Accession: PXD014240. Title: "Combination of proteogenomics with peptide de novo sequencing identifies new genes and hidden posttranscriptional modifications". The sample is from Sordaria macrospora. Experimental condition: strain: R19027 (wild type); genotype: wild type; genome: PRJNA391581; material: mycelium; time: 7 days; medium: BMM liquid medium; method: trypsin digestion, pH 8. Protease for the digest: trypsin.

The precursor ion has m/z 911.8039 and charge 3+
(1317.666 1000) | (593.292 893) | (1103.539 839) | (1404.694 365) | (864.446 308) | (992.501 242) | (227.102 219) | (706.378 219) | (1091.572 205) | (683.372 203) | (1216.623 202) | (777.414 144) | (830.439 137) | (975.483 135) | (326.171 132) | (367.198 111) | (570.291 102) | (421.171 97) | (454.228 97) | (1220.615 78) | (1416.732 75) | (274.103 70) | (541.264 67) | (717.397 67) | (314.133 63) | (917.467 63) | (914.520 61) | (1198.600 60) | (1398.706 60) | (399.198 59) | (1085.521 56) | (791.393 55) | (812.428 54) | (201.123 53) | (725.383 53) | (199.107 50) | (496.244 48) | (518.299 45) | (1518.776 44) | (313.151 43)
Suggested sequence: (+42.01)-AAQKELFSADLLSPEVQSALPEGYK (99%)
Chemical formula: C123H193N29O41; Bond coverage: 18 of 24; Protein match: Glucosamine 6-phosphate N-acetyltransferase (SMACR_06815, A0A8S8ZI87); Position in protein: 2-26; Protein's organism: Sordaria macrospora
Explained peaks: 367.20 y3+ | 496.24 y4+ | 593.29 y5+ | 706.38 y6+ | 777.41 y7+ | 864.45 y8+ | 992.50 y9+ | 1091.57 y10+ | 1220.62 y11+ | 1317.67 y12+ | 1404.69 y13+ | 313.15 b3+ | 570.29 b5+ | 683.37 b6+ | 830.44 b7+ | 917.47 b8+ | 1103.54 b10+ | 1216.62 b11+ | 1416.73 b13+ | 975.48 y9-NH3+ | 812.43 b7-H2O+ | 1085.52 b10-H2O+ | 1198.60 b11-H2O+ | 199.11 int. PE-CO | 201.12 int. LS | 227.10 int. PE | 274.10 int. SAD | 314.13 int. SPE | 326.17 int. PEV | 421.17 int. FSAD | 454.23 int. PEVQ | 518.30 int. KELF | 541.26 int. PEVQS